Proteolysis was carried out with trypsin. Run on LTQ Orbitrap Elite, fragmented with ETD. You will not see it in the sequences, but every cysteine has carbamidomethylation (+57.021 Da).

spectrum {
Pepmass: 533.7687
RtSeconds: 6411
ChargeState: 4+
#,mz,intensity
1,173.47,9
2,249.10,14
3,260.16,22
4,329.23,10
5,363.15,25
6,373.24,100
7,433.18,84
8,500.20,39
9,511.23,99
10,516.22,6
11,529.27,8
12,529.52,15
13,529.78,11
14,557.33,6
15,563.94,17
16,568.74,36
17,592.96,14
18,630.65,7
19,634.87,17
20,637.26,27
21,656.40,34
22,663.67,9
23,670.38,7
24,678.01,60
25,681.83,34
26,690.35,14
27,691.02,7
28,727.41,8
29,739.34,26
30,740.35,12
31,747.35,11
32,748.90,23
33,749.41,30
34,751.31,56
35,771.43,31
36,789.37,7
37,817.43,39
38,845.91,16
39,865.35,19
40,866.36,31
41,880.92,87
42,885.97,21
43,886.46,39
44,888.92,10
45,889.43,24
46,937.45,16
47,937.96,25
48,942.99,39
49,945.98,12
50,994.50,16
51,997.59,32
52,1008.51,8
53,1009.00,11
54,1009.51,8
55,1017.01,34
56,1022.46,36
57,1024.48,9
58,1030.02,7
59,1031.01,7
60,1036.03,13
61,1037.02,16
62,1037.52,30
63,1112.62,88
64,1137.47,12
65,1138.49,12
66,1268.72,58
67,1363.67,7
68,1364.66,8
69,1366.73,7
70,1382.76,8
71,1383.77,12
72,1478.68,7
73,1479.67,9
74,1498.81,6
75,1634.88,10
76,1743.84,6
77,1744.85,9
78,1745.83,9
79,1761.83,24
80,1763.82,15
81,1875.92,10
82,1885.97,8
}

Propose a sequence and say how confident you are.
EILSPVDIIDRNNHHNM[Oxidation]V [0.99]

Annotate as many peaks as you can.
373.24 c_3+; 511.23 z_8++; 1112.62 c_10+; 880.92 z_15++; 433.18 z_7++; 678.01 c_17+++; 1268.72 c_11+; 751.31 z_6+; 942.99 c_16++; 817.43 c_14++; 886.46 c_15++ 13C; 500.20 z_4+; 1022.46 z_8+H+; 568.74 z_9++; 681.83 z_11++; 656.40 c_6+; 997.59 c_9+; 771.43 c_7+; 866.36 z_7+H+; 749.41 c_13++ 13C; 637.26 z_5+; 739.34 z_12++; 937.96 z_16++ 13C; 363.15 z_3+; 1761.83 z_15+H+; 748.90 c_13++; 260.16 c_2+; 885.97 c_15++; 865.35 z_7+; 634.87 c_11++; 937.45 z_16++; 249.10 z_2+; 1383.77 c_12+ 13C; 1382.76 c_12+; 1478.68 z_12+H+; 516.22 y_4+; 557.33 c_5+

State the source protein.
Phospholipid phosphatase 3 (Plpp3, Q99JY8), residues 295 to 312.